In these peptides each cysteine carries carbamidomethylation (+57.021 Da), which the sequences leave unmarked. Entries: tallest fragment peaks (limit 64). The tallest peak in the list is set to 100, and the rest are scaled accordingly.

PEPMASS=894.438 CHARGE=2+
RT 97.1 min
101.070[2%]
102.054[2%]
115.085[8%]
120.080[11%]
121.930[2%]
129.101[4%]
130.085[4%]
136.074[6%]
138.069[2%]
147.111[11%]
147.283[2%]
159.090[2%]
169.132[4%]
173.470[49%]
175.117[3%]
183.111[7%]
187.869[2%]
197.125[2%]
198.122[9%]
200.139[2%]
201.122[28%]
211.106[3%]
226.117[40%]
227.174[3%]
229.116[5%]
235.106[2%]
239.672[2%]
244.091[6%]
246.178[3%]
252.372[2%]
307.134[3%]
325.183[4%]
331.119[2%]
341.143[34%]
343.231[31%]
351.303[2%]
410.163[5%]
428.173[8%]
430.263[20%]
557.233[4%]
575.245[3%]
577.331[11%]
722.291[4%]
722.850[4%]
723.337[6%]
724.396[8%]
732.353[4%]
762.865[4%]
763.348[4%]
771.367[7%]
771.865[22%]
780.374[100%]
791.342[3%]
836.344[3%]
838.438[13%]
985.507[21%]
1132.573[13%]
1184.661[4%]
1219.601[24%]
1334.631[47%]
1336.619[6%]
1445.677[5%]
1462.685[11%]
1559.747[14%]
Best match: EVPQDSFFNFFSPVK (secure, 99%)
Theoretical neutral mass: 1786.8566 Da
Explained intensity: 78%
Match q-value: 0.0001
Protein's organism: Labeo rohita
Neutral mass: 1786.861 Da
Order not fixed by the main ion series: E1-V2
Peak labels:
101.070[2%] [imm Q]
102.054[2%] [a1]
115.085[8%] [?]
120.080[11%] [imm F]
121.930[2%] [?]
129.101[4%] [y1-H2O]
130.085[4%] [y1-NH3]
136.074[6%] [?]
138.069[2%] [?]
147.111[11%] [y1]
147.283[2%] [?]
159.090[2%] [?]
169.132[4%] [int VP-CO]
173.470[49%] [?]
175.117[3%] [?]
183.111[7%] [?]
187.869[2%] [?]
197.125[2%] [int VP]
198.122[9%] [int PQ-CO]
200.139[2%] [?]
201.122[28%] [a2]
211.106[3%] [b2-H2O]
226.117[40%] [int PQ]
227.174[3%] [?]
229.116[5%] [b2]
235.106[2%] [int SF]
239.672[2%] [?]
244.091[6%] [int QD]
246.178[3%] [y2]
252.372[2%] [?]
307.134[3%] [?]
325.183[4%] [int VPQ]
331.119[2%] [?]
341.143[34%] [int PQD]
343.231[31%] [y3]
351.303[2%] [?]
410.163[5%] [?]
428.173[8%] [int PQDS]
430.263[20%] [y4]
557.233[4%] [?]
575.245[3%] [int PQDSF]
577.331[11%] [y5]
722.291[4%] [?]
722.850[4%] [?]
723.337[6%] [y12-NH3 2+]
724.396[8%] [y6]
732.353[4%] [?]
762.865[4%] [?]
763.348[4%] [?]
771.367[7%] [y13-H2O 2+]
771.865[22%] [y13-NH3 2+]
780.374[100%] [y13 2+]
791.342[3%] [?]
836.344[3%] [?]
838.438[13%] [y7]
985.507[21%] [y8]
1132.573[13%] [y9]
1184.661[4%] [?]
1219.601[24%] [y10]
1334.631[47%] [y11]
1336.619[6%] [?]
1445.677[5%] [?]
1462.685[11%] [y12]
1559.747[14%] [y13]

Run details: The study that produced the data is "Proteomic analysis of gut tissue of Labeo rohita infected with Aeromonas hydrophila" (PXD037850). The sample was taken from Labeo rohita. Recorded for this sample: material: intestine tissue; treatment: vehicle (PBS injection); time: 48 hours post infection. The protease used was trypsin. Spectra from Orbitrap Fusion, fragmentation method HCD.